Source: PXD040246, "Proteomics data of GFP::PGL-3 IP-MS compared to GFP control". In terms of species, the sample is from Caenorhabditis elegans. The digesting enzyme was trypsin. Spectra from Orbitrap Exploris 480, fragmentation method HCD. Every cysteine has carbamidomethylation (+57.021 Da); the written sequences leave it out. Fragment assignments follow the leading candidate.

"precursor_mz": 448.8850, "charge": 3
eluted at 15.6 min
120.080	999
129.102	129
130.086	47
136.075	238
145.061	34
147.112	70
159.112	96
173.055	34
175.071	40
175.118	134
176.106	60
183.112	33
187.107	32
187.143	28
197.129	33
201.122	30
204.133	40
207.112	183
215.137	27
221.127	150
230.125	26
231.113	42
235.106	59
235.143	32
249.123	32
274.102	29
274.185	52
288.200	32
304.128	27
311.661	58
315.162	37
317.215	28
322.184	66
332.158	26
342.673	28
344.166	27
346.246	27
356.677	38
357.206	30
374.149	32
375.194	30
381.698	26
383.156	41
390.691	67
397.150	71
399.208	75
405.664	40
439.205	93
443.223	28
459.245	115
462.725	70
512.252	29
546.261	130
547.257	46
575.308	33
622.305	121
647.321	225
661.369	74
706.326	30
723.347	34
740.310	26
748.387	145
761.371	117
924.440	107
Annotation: 147.112 (y1); 346.246 (y3); 575.308 (y5); 761.371 (y7); 924.440 (y8); 462.725 (y8²⁺); 512.252 (y9²⁺); 235.106 (b2); 129.102 (y1-H2O); 130.086 (y1-NH3); 201.122 (y2-NH3); 344.166 (y6-NH3²⁺); 547.257 (y10-NH3²⁺); 304.128 (b3-H2O); 207.112 (a2); 159.112 (internal-SV-CO); 175.071 (internal-SS); 187.107 (internal-SV); 315.162 (internal-DKA); 120.080 (imm. F); 136.075 (imm. Y)
Peptide call: FSSVYGENDKAK
Conf.: confident, 99%
Molecular formula: C59H89N15O21
Explained intensity: 50%
Backbone bonds with an ion: 7 of 11
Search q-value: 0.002
Protein: Cathepsin B-like cysteine proteinase 6 (cpr-6, P43510)
Residues: 65-76